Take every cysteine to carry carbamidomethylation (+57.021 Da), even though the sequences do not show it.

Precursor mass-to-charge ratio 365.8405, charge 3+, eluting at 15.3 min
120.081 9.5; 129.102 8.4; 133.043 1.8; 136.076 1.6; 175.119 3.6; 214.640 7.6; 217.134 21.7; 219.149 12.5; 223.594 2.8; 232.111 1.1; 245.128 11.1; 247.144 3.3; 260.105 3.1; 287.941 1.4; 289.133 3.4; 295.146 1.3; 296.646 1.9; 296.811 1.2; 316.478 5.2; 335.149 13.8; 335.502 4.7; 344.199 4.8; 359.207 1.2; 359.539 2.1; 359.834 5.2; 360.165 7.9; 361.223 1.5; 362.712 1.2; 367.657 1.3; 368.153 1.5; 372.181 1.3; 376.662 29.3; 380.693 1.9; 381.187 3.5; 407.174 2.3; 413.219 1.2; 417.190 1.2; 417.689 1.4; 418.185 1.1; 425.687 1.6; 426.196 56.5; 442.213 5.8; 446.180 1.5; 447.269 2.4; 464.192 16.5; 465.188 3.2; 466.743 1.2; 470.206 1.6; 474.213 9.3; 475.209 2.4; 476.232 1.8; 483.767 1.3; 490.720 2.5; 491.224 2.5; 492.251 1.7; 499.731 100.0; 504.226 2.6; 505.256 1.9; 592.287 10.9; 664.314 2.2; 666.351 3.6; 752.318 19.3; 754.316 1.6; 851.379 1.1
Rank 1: PFVCKECR
Assignment confidence: secure, 99%
Modifications: only the fixed ones
Formula: C46H74N14O13S2
Monoisotopic mass: 1094.5001 Da
Error: -0.4 ppm
Share of listed intensity explained: 81%
Backbone bonds with an ion: 7 of 7
Labelled peaks: 175.119 is y1, 335.149 is y2, 464.192 is y3, 592.287 is y4, 296.646 is y4(2+), 752.318 is y5, 376.662 is y5(2+), 851.379 is y6, 426.196 is y6(2+), 499.731 is y7(2+), 245.128 is b2, 344.199 is b3, 504.226 is b4, 381.187 is b6(2+), 446.180 is y3-H2O, 223.594 is y3-H2O(2+), 367.657 is y5-H2O(2+), 368.153 is y5-NH3(2+), 417.190 is y6-H2O(2+), 490.720 is y7-H2O(2+), 372.181 is b6-H2O(2+), 217.134 is a2, 476.232 is a4, 359.834 is parent-H2O(3+), 360.165 is parent-NH3(3+), 219.149 is internal FV-CO, 232.111 is internal VC-CO, 247.144 is internal FV, 260.105 is internal VC, 289.133 is internal CK, 407.174 is internal FVC, 120.081 is F immonium, 133.043 is C(cam) immonium, 491.224 is y7-H2O(2+) iso1

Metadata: The sample: run type: standard. Fragmentation used: HCD. Source: synthetic peptides.